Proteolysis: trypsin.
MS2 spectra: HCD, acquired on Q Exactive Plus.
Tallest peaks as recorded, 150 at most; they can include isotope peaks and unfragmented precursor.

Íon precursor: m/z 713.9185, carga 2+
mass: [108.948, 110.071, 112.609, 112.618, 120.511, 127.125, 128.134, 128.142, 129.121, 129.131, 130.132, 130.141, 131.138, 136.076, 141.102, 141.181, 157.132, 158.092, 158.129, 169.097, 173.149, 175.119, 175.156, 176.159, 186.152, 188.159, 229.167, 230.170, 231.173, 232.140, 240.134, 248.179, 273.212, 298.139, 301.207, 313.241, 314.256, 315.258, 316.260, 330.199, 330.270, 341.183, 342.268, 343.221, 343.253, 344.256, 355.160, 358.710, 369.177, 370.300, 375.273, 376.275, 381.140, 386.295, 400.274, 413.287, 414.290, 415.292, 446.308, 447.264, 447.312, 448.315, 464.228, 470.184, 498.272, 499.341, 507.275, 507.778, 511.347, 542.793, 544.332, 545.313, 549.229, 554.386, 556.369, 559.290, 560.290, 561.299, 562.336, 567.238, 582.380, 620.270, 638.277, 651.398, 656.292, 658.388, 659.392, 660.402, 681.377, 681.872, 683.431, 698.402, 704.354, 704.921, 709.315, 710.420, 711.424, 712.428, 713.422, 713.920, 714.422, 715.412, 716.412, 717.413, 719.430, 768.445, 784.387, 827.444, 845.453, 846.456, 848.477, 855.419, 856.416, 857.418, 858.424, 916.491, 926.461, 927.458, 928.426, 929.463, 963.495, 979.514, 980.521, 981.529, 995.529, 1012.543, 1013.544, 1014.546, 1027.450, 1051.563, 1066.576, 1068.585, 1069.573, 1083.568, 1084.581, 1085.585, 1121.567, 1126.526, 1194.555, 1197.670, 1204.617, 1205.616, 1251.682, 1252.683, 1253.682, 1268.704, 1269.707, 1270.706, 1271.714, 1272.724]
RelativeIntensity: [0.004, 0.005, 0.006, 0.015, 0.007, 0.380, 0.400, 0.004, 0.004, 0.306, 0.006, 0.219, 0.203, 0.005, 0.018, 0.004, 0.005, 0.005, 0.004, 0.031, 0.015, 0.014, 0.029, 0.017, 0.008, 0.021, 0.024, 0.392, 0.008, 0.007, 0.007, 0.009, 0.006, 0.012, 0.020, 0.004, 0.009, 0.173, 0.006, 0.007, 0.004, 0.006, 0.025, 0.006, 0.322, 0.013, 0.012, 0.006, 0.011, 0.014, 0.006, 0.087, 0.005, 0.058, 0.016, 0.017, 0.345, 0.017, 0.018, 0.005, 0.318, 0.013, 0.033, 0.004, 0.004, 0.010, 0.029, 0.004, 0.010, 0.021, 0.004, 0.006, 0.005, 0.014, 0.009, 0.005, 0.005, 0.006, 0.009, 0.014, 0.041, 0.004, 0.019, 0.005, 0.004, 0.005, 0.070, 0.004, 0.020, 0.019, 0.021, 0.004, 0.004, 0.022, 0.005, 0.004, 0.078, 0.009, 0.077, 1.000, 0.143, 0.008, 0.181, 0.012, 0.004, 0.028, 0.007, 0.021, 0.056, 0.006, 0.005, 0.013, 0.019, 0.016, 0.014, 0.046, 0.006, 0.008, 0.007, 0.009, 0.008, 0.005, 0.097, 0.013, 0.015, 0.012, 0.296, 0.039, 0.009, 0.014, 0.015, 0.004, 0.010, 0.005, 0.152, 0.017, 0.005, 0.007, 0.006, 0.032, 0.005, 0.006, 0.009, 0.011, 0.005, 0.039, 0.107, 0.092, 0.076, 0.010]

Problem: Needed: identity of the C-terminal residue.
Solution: Lysine, written K.

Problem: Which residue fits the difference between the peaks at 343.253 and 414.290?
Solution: The gap comes to 71.037. The residue that fits is alanine (A), residue mass 71.037.

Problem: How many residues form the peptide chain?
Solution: 10 residues long.

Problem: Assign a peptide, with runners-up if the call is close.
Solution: (tmt)-IAPAEGPDAK(tmt)
Est. probability: 0.99

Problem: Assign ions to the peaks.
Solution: tag reporter 127.125 | tag reporter 128.134 | tag reporter 128.142 | tag reporter 129.131 | tag reporter 130.132 | tag reporter 130.141 | tag reporter 131.138 | internal-AP-CO 141.102 | internal-AP 169.097 | whole tag 230.170 | whole tag M+1 231.173 | internal-APA 240.134 | internal-PAE 298.139 | a1 315.258 | a1 M+1 316.260 | b1 343.253 | b1 M+1 344.256 | internal-PAEG 355.160 | y5(2+) 358.710 | internal-APAE 369.177 | y1 376.275 | a2 386.295 | b2 414.290 | b2 M+1 415.292 | y2 447.312 | y2 M+1 448.315 | y8-H2O(2+) 498.272 | y8(2+) 507.275 | y8(2+) M+1 507.778 | b3 511.347 | y9(2+) 542.793 | y3-H2O 544.332 | y3-NH3 545.313 | a4 554.386 | y3 562.336 | internal-PAEGPD 567.238 | b4 582.380 | y4 659.392 | a5 683.431 | y5-H2O 698.402 | b5 711.424 | b5 M+1 712.428 | precursor(2+) 713.920 | precursor(2+) M+1 714.422 | y5 716.412 | y5 M+1 717.413 | b6 768.445 | y6-H2O 827.444 | y6 845.453 | y6 M+1 846.456 | y7 916.491 | b8 980.521 | b8 M+1 981.529 | y8-H2O 995.529 | y8 1013.544 | y8 M+1 1014.546 | b9 1051.563 | y9-H2O 1066.576 | y9 1084.581 | y9 M+1 1085.585
Probably mixed in: (tmt)-AVVGYEDGTMR, 2+, precursor 713.86. Ions: y1 175.119 | b2 400.274 | y4 464.228 | b3 499.341 | b5 719.430 | b7 963.495 | y9 1027.450 | b9 1121.567